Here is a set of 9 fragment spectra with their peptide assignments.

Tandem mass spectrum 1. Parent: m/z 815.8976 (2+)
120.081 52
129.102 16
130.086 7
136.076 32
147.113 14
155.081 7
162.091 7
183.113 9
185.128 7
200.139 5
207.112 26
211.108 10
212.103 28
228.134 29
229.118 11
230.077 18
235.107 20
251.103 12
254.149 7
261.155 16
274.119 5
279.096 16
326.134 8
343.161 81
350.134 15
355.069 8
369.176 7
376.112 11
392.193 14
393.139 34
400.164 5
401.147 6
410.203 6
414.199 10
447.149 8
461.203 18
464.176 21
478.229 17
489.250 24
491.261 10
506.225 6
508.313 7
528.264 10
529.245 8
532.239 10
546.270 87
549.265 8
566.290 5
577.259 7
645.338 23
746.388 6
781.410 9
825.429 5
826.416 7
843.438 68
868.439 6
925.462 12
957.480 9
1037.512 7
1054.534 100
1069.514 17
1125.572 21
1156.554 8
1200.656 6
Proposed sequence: LNDYAPNPTVGPMNK, near certain
Bonds covered: 13 of 14
Peak assignments: 129.102 -> y1-H2O, 130.086 -> y1-NH3, 136.076 -> imm(Y), 147.113 -> y1, 155.081 -> internal GP, 200.139 -> a2, 207.112 -> internal YA-CO, 211.108 -> b2-NH3, 212.103 -> internal PN, 228.134 -> b2, 230.077 -> internal ND, 235.107 -> internal YA, 251.103 -> internal DY-CO, 254.149 -> internal VGP, 261.155 -> y2, 279.096 -> internal DY, 326.134 -> b3-NH3, 343.161 -> b3, 350.134 -> internal DYA, 392.193 -> y3, 393.139 -> internal NDY, 400.164 -> internal GPMN, 410.203 -> internal PNPT, 464.176 -> internal NDYA, 478.229 -> a4, 489.250 -> y4, 506.225 -> b4, 529.245 -> y5-NH3, 546.270 -> y5, 549.265 -> a5, 566.290 -> internal PNPTVG, 577.259 -> b5, 645.338 -> y6, 746.388 -> y7, 825.429 -> y8-H2O, 826.416 -> y8-NH3, 843.438 -> y8, 957.480 -> y9, 1037.512 -> y10-NH3, 1054.534 -> y10, 1125.572 -> y11

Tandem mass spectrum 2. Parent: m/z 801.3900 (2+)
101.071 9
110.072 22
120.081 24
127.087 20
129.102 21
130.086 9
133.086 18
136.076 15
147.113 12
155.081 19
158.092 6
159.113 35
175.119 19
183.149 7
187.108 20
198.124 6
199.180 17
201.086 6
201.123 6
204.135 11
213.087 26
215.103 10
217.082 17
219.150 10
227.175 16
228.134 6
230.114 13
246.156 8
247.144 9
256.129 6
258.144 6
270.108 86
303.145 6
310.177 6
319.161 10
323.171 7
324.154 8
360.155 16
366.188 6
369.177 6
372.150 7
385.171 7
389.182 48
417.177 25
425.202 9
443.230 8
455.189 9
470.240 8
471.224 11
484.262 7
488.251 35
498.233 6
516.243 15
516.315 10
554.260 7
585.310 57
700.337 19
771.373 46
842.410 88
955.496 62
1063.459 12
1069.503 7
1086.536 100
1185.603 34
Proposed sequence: GPDFVMLAADTTHAR, near certain
Bonds covered: 12 of 14 | Protein: Proteasome subunit beta (Prosbeta4, Q9VJJ0)
Peak assignments: 110.072 -> imm(H), 120.081 -> imm(F), 127.087 -> a2, 155.081 -> b2, 158.092 -> y1-NH3, 175.119 -> y1, 213.087 -> internal PD, 217.082 -> internal DT, 219.150 -> internal FV-CO, 246.156 -> y2, 247.144 -> internal FV, 270.108 -> b3, 360.155 -> internal PDF, 366.188 -> y3-NH3, 389.182 -> a4, 417.177 -> b4, 455.189 -> internal DTTH, 484.262 -> y4, 488.251 -> a5, 498.233 -> b5-H2O, 516.243 -> b5, 585.310 -> y5, 700.337 -> y6, 771.373 -> y7, 842.410 -> y8, 955.496 -> y9, 1069.503 -> y10-NH3, 1086.536 -> y10, 1185.603 -> y11

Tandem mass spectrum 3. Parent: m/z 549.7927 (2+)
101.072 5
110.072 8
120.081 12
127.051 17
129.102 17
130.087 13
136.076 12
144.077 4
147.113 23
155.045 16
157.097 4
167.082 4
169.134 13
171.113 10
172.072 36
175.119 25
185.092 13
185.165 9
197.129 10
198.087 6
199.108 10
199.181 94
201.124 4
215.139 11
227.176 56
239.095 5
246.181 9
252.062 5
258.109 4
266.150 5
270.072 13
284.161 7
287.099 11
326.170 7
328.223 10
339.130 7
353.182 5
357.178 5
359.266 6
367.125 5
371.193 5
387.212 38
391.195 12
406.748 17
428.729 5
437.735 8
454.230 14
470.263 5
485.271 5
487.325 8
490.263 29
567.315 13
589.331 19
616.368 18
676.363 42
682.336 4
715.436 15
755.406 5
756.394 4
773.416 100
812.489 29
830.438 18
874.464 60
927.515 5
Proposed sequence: GNDPVEQLVK, near certain
Bonds covered: 8 of 9 | Protein: Twenty-four, isoform B (tyf, Q9W4M7)
Peak assignments: 101.072 -> imm(Q), 129.102 -> y1-H2O, 130.087 -> y1-NH3, 144.077 -> a2, 147.113 -> y1, 155.045 -> b2-NH3, 172.072 -> b2, 246.181 -> y2, 270.072 -> b3-NH3, 287.099 -> b3, 326.170 -> internal PVE, 353.182 -> internal EQL-H2O, 357.178 -> internal VEQ, 359.266 -> y3, 367.125 -> b4-NH3, 371.193 -> internal EQL, 406.748 -> y7 2+, 454.230 -> internal PVEQ, 470.263 -> internal VEQL, 487.325 -> y4, 567.315 -> internal PVEQL, 616.368 -> y5, 715.436 -> y6, 812.489 -> y7, 927.515 -> y8

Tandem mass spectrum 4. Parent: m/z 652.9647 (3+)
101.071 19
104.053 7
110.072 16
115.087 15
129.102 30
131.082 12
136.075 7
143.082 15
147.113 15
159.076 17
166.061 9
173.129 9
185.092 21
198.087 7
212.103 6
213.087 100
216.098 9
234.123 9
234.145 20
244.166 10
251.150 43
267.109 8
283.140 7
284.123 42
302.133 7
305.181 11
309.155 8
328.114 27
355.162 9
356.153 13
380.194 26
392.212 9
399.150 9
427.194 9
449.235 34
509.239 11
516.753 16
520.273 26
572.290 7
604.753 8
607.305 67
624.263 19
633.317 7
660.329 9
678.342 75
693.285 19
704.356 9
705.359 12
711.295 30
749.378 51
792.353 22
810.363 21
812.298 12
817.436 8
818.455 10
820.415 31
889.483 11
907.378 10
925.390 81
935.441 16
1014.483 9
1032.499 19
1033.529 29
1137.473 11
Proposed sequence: LHEEDSVDPDAAASAGSASK, near certain
Bonds covered: 18 of 19 | Protein: peptidylprolyl isomerase (Moca-cyp, Q8IGV4)
Peak assignments: 110.072 -> imm(H), 115.087 -> internal AA-CO, 129.102 -> y1-H2O, 131.082 -> internal AS-CO, 143.082 -> internal AA, 147.113 -> y1, 159.076 -> internal AS, 185.092 -> internal DP-CO, 198.087 -> internal SAG-H2O, 213.087 -> internal DP, 216.098 -> internal SAG, 234.145 -> y2, 251.150 -> b2, 267.109 -> internal HE, 284.123 -> internal PDA, 302.133 -> internal DSV, 305.181 -> y3, 328.114 -> internal DPD, 355.162 -> internal PDAA, 356.153 -> b6 2+, 380.194 -> b3, 392.212 -> y4, 399.150 -> internal DPDA, 449.235 -> y5, 509.239 -> b4, 516.753 -> y12 2+, 520.273 -> y6, 604.753 -> b11 2+, 607.305 -> y7, 624.263 -> b5, 660.329 -> y8-H2O, 678.342 -> y8, 693.285 -> b6-H2O, 711.295 -> b6, 749.378 -> y9, 792.353 -> b7-H2O, 810.363 -> b7, 820.415 -> y10, 907.378 -> b8-H2O, 925.390 -> b8, 935.441 -> y11, 1014.483 -> y12-H2O, 1032.499 -> y12, 1137.473 -> b10

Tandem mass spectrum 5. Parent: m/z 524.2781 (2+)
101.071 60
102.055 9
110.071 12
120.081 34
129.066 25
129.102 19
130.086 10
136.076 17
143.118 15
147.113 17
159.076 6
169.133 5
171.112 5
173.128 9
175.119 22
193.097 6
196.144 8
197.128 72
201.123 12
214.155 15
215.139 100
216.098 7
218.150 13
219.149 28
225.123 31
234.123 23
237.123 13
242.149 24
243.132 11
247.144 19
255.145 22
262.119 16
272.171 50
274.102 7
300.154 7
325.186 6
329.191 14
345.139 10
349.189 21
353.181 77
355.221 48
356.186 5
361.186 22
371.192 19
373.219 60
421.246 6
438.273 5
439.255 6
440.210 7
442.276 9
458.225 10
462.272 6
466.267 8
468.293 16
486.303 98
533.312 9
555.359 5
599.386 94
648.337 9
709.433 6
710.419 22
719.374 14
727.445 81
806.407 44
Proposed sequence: AGISADALMAK, near certain
Bonds covered: 9 of 10
Peak assignments: 101.071 -> a2, 129.066 -> b2, 129.102 -> y1-H2O, 130.086 -> y1-NH3, 147.113 -> y1, 201.123 -> y2-NH3, 214.155 -> a3, 218.150 -> y2, 242.149 -> b3, 349.189 -> y3, 462.272 -> y4, 533.312 -> y5, 648.337 -> y6, 719.374 -> y7, 806.407 -> y8

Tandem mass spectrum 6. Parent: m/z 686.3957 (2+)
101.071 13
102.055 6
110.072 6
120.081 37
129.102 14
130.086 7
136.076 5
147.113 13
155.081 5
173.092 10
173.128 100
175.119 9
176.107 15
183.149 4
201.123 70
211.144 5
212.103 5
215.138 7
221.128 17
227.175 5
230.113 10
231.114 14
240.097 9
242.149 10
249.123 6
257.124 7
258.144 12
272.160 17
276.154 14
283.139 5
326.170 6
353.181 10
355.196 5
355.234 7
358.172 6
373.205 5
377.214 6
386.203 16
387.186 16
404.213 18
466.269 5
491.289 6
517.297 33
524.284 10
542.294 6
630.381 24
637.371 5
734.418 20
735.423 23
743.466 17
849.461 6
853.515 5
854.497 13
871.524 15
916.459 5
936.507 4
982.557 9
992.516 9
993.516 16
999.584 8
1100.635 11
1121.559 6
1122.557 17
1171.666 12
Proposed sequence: SLATQQLLLQEK, near certain
Bonds covered: 10 of 11 | Protein: Cornetto, isoform C (corn, Q8IQ73)
Peak assignments: 101.071 -> imm(Q), 102.055 -> imm(E), 129.102 -> y1-H2O, 130.086 -> y1-NH3, 147.113 -> y1, 155.081 -> internal AT-H2O, 173.092 -> internal AT, 173.128 -> a2, 201.123 -> b2, 212.103 -> internal TQ-H2O, 227.175 -> internal LL, 230.113 -> internal TQ, 242.149 -> internal QL, 257.124 -> internal QQ, 258.144 -> y2-H2O, 272.160 -> b3, 276.154 -> y2, 355.196 -> b4-H2O, 355.234 -> internal QLL, 358.172 -> internal TQQ, 373.205 -> b4, 386.203 -> y3-H2O, 387.186 -> y3-NH3, 404.213 -> y3, 491.289 -> y8-H2O 2+, 517.297 -> y4, 630.381 -> y5, 743.466 -> y6, 853.515 -> y7-H2O, 854.497 -> y7-NH3, 871.524 -> y7, 982.557 -> y8-NH3, 999.584 -> y8, 1100.635 -> y9, 1171.666 -> y10

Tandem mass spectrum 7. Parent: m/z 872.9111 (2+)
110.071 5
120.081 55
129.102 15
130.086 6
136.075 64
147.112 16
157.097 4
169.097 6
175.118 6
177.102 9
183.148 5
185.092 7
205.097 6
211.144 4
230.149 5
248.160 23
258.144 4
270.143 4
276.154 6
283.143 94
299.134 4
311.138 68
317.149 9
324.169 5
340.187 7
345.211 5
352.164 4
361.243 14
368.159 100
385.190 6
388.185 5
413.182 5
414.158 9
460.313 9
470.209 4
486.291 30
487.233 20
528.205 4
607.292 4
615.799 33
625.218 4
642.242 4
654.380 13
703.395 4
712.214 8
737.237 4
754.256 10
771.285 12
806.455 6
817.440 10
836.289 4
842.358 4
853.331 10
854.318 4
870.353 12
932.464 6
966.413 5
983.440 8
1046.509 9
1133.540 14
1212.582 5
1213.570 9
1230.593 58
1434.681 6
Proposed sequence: YFGFPSNDNNEVITK, near certain
Bonds covered: 12 of 14 | Protein: DREF transcription factor (Dref, O96083)
Peak assignments: 120.081 -> imm(F), 129.102 -> y1-H2O, 130.086 -> y1-NH3, 136.075 -> imm(Y), 147.112 -> y1, 157.097 -> internal PS-CO, 177.102 -> internal FG-CO, 185.092 -> internal PS, 205.097 -> internal FG, 230.149 -> y2-H2O, 248.160 -> y2, 283.143 -> a2, 299.134 -> internal PSN, 311.138 -> b2, 352.164 -> internal FGF, 361.243 -> y3, 368.159 -> b3, 414.158 -> internal PSND, 460.313 -> y4, 528.205 -> internal PSNDN, 607.292 -> y11-NH3 2+, 615.799 -> y11 2+, 642.242 -> internal PSNDNN, 703.395 -> y6, 817.440 -> y7, 932.464 -> y8, 1046.509 -> y9, 1133.540 -> y10, 1212.582 -> y11-H2O, 1213.570 -> y11-NH3, 1230.593 -> y11, 1434.681 -> y13

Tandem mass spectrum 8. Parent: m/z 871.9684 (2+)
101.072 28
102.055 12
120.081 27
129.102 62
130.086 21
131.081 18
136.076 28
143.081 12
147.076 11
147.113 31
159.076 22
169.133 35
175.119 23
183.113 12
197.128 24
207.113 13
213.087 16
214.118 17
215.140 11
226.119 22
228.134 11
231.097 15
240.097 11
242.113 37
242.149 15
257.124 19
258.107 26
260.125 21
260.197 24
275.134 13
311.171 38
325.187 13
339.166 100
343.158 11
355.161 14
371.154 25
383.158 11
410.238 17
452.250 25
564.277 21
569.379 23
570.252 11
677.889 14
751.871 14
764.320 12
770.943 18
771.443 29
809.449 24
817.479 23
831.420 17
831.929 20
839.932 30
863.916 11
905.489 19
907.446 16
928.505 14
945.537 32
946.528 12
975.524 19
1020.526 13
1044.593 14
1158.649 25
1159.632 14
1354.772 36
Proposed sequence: SATEPVNVQSGSNLVIK, near certain
Bonds covered: 8 of 16 | Protein: Integrator complex subunit 7 (defl, Q9VT41)
Peak assignments: 101.072 -> imm(Q), 102.055 -> imm(E), 129.102 -> y1-H2O, 130.086 -> y1-NH3, 131.081 -> a2, 147.113 -> y1, 159.076 -> b2, 242.113 -> b3-H2O, 260.125 -> b3, 260.197 -> y2, 311.171 -> internal PVN, 371.154 -> b4-H2O, 410.238 -> internal PVNV, 677.889 -> y13 2+, 817.479 -> y8, 928.505 -> y9-NH3, 945.537 -> y9, 1158.649 -> y11, 1354.772 -> y13

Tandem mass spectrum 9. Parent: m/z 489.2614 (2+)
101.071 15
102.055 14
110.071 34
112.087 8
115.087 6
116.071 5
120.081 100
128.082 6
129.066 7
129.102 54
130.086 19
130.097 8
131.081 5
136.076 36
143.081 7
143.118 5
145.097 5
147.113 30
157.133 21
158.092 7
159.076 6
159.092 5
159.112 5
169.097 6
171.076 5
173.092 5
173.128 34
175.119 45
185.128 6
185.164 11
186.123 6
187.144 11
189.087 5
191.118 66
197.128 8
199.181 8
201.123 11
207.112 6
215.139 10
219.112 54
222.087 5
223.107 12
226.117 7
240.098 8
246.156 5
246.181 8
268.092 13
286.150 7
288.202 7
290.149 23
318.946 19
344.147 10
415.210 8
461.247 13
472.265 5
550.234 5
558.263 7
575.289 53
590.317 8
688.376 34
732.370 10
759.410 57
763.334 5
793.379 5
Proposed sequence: AFAINSAQR, near certain
Bonds covered: 5 of 8 | Protein: LD38375p (Dmel\CG7728, Q9VVC9)
Peak assignments: 101.071 -> imm(Q), 112.087 -> imm(R-NH3), 120.081 -> imm(F), 131.081 -> internal SA-CO, 157.133 -> internal AI-CO, 158.092 -> y1-NH3, 159.076 -> internal SA, 175.119 -> y1, 185.128 -> internal AI, 191.118 -> a2, 219.112 -> b2, 286.150 -> y2-NH3, 290.149 -> b3, 461.247 -> y4, 558.263 -> y5-NH3, 575.289 -> y5, 688.376 -> y6, 759.410 -> y7

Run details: The sample was prepared from Drosophila melanogaster. Protease used: trypsin. Precursors were fragmented using HCD; instrument: Q Exactive.